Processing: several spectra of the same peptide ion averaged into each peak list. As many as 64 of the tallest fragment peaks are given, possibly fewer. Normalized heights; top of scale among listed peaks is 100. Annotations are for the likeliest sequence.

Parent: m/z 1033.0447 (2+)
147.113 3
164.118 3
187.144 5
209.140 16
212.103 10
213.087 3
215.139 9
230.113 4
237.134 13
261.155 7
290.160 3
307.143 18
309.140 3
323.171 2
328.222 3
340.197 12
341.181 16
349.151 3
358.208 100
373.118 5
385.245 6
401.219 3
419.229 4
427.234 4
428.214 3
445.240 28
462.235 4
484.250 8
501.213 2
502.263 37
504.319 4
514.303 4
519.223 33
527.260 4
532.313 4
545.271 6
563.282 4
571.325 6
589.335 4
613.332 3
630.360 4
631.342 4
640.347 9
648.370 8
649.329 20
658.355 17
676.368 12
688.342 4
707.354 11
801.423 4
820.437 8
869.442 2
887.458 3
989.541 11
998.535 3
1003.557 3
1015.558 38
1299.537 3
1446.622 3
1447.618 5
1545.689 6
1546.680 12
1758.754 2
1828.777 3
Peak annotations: 147.113 is y(1)+; 261.155 is y(2)+; 358.208 is y(3)+; 445.240 is y(4)+; 502.263 is y(5)+; 649.329 is y(6)+; 341.181 is b(3)+; 428.214 is b(4)+; 801.423 is b(7)+; 340.197 is y(3)-H2O+; 427.234 is y(4)-H2O+; 484.250 is y(5)-H2O+; 688.342 is y(7)-H2O+; 1015.558 is y(10)-H2O+; 323.171 is b(3)-H2O+; 187.144 is internal TI-CO; 212.103 is internal PN; 215.139 is internal TI; 328.222 is internal TII; 349.151 is internal GFGS; 385.245 is internal TIIG
Candidates, best first:
  DKPSLLM[+15.9949]CKTIIGFGSPNK (high, 98%)
Monoisotopic mass: 2064.0748 Da
Intensity explained: 53%
Backbone bonds with an ion: 9 of 18
Protein: Transketolase 1 (tktA, P27302)
Species: Escherichia coli
Order taken from the database: D1-P3, L5-M7, C8-G13

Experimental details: Sample species: Escherichia coli. How were the ions fragmented? By HCD.